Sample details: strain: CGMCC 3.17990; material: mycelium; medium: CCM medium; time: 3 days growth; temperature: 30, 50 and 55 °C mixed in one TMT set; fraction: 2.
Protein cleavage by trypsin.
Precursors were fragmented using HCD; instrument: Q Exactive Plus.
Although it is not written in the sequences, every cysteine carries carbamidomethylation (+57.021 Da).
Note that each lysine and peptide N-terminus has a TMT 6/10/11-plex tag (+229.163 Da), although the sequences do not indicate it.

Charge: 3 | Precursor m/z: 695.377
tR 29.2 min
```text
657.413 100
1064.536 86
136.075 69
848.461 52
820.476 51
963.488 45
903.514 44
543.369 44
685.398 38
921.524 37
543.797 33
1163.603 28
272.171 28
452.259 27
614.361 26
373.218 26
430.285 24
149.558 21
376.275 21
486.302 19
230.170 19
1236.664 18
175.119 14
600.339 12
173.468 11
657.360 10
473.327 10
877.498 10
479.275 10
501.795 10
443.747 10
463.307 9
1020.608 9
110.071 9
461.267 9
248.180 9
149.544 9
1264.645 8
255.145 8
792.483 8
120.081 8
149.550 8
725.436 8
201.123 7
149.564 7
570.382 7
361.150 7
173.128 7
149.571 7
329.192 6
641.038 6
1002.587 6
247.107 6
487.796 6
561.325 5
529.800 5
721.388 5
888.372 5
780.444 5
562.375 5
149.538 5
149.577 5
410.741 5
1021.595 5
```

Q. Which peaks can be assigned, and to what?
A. {"175.119": "y1", "272.171": "y2", "373.218": "y3", "486.302": "y4", "614.361": "y5", "685.398": "y6", "848.461": "y7", "963.488": "y8", "1064.536": "y9", "1163.603": "y10", "1264.645": "y11", "430.285": "b2", "543.369": "b3", "657.413": "b4", "820.476": "b5", "921.524": "b6", "1236.664": "b9", "255.145": "y2-NH3", "903.514": "b6-H2O", "1002.587": "b7-H2O", "792.483": "a5", "173.128": "int TV-CO", "201.123": "int TV", "136.075": "imm. Y", "230.170": "cleaved tag"}

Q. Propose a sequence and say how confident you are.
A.
1. SLLNYTVTDYAQITPR	99%

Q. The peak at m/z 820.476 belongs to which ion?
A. The peak at m/z 820.476 comes from b5, that is, the first 5 residues (SLLNY), charge 1+.

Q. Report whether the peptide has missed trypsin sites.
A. None present.